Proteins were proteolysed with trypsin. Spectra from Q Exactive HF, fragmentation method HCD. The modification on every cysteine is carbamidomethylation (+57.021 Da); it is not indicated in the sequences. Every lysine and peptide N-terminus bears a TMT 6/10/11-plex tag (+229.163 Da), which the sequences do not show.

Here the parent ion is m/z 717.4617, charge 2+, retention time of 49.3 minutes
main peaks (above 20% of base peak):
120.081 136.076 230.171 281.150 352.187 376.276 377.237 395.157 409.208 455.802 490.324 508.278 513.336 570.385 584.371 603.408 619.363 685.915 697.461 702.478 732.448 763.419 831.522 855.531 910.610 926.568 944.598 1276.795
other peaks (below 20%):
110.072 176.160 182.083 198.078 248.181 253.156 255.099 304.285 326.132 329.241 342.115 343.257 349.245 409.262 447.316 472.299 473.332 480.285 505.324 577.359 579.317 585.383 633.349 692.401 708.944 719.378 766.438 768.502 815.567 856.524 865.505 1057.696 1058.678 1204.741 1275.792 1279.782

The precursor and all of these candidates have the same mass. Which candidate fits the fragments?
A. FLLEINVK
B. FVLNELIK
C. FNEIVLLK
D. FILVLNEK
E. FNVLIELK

D, i.e. FILVLNEK. Count the b and y ions that match: 9 for A, 3 for B, 3 for C, 12 for D and 3 for E.

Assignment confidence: 0.99
Annotated peaks:
120.081 F immonium
230.171 intact tag
349.245 a1
376.276 y1
377.237 b1
490.324 b2
505.324 y2
603.408 b3
619.363 y3
702.478 b4
708.944 precursor-NH3++
732.448 y4
815.567 b5
831.522 y5
944.598 y6
1057.696 y7